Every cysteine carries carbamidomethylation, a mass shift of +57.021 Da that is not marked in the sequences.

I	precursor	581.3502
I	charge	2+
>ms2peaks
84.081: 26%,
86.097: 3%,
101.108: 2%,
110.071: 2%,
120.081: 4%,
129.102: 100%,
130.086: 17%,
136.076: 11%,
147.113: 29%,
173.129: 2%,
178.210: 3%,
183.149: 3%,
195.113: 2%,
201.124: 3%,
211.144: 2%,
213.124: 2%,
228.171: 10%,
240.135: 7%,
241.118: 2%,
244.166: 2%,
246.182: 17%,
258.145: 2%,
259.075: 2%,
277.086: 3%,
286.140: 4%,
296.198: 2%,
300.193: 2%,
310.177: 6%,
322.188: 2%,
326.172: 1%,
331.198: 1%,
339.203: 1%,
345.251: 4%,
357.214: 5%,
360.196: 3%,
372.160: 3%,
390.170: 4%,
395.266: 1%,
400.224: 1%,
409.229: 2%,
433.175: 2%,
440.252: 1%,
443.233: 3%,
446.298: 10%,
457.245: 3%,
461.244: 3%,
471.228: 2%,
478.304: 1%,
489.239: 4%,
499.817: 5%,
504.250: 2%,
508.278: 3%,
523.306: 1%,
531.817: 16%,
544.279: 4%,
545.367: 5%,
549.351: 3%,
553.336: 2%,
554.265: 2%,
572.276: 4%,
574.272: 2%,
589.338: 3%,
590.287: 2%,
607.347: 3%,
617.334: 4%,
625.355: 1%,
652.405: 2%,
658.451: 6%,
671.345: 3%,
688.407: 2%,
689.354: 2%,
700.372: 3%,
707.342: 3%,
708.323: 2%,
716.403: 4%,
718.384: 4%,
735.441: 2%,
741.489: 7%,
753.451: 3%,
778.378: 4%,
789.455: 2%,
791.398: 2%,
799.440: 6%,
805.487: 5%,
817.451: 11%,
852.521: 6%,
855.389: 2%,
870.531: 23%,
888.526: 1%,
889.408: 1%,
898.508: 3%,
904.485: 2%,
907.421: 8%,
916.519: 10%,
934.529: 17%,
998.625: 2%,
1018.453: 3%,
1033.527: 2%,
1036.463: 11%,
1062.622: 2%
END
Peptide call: VKEM(ox)LVTVVK
Confidence: 99%
Chemical formula: C52H96N12O15S
Intensity explained: 73%
What each peak is:
- 147.113: y1
- 246.182: y2
- 345.251: y3
- 446.298: y4
- 545.367: y5
- 658.451: y6
- 805.487: y7
- 934.529: y8
- 1062.622: y9
- 531.817: y9(2+)
- 228.171: b2
- 357.214: b3
- 504.250: b4
- 617.334: b5
- 716.403: b6
- 817.451: b7
- 409.229: b7(2+)
- 916.519: b8
- 129.102: y1-18
- 130.086: y1-17
- 741.489: y7-64
- 870.531: y8-64
- 998.625: y9-64
- 499.817: y9-64(2+)
- 523.306: y9-17(2+)
- 211.144: b2-17
- 339.203: b3-18
- 440.252: b4-64
- 553.336: b5-64
- 652.405: b6-64
- 753.451: b7-64
- 799.440: b7-18
- 400.224: b7-18(2+)
- 852.521: b8-64
- 898.508: b8-18
- 589.338: a5
- 688.407: a6
- 789.455: a7
- 888.526: a8
- 549.351: precursor-64(2+)
- 300.193: internal VTV
- 360.196: internal M(ox)LV
- 372.160: internal EM(ox)L-18
- 390.170: internal EM(ox)L
- 461.244: internal M(ox)LVT
- 489.239: internal EM(ox)LV
- 84.081: imm. K-17
- 86.097: imm. L/I
- 101.108: imm. K

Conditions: Sample organism: Borreliella burgdorferi.